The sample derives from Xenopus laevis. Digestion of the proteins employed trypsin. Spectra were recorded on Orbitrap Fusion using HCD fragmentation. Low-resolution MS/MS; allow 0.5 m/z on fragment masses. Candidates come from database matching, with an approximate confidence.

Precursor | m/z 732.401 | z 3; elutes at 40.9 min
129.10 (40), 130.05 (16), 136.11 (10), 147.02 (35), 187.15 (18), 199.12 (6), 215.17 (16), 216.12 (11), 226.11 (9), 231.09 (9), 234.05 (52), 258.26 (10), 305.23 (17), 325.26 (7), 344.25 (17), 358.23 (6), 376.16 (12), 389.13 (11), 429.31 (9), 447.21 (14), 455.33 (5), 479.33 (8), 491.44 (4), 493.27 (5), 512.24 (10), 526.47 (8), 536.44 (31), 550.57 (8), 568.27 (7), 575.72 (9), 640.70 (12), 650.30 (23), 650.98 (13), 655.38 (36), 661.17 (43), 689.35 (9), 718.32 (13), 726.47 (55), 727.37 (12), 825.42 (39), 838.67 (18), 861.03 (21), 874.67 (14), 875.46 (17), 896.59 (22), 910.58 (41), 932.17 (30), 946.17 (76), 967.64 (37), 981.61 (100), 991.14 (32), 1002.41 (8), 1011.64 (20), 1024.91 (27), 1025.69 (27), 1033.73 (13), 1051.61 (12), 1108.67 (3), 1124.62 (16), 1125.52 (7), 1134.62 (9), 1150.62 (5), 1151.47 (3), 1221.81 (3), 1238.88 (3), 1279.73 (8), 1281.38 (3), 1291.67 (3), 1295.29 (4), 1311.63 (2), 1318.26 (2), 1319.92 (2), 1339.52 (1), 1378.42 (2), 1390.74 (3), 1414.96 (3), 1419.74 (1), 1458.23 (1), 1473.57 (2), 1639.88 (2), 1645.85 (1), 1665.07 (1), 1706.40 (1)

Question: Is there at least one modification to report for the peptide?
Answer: No, none to report.

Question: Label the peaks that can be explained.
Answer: y1 +K at 147.02; y2 +S at 234.05; y3 +A at 305.23; y4 +A at 376.16; y5 +A at 447.21; y11^2+ at 536.44; y13^2+ +LD at 650.30; y14 +D at 1414.96; y19^2+ at 991.14; y19^3+ at 661.17; b2 +LT at 215.17; b8 at 896.59; b10 +LD at 1124.62; b11^2+ +R at 640.70; b15^2+ at 825.42; b16^2+ +V at 875.46; b17^2+ +A at 910.58; b18^2+ +A at 946.17; b19^2+ +A at 981.61; b20^2+ +S at 1024.91; y1-18 at 129.10; y5-18 at 429.31; b5-18 at 479.33; a2 at 187.15; precursor-18^3+ at 726.47; b10 M+1 at 1125.52

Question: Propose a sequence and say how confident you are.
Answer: LTPQGQRDLDRIAGQVAAASK
Certainty: 0.99

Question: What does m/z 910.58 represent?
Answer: That's b17^2+ at m/z 910.58, in other words the first 17 residues (LTPQGQRDLDRIAGQVA), charge 2+.

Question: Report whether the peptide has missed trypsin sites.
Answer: The enzyme failed to cut after R7 and R11, giving a count of 2.

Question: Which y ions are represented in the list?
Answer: y1, y2, y3, y4, y5, y11, y13, y14 and y19.